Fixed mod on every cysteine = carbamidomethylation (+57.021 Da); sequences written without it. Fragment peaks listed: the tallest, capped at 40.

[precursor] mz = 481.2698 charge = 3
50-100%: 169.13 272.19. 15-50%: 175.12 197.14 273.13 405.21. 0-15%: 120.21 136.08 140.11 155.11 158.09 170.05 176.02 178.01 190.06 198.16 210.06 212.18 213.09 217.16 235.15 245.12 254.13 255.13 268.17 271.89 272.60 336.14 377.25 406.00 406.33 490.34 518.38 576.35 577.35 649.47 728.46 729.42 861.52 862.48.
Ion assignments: 175.12 -> y1; 272.19 -> y2; 728.46 -> y6; 518.38 -> y9(2+); 197.14 -> b2; 158.09 -> y1-NH3; 254.13 -> y2-H2O; 255.13 -> y2-NH3; 169.13 -> a2; 120.21 -> immonium F; 729.42 -> y6 13C
Peptide matches:
1. PVIPGIHPFPDPR (99%)
PTMs: none; Cleavages seen: 5 of 12; Measured neutral mass: 1440.788 Da; Specificity: one end was not made by the enzyme; Order taken from the database: P1-V2, I3-P4, G5-H7, P8-D11

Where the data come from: Enzyme: trypsin. Fragment ions were generated by HCD. Fragments were measured at unit resolution, so match them within 0.5 m/z.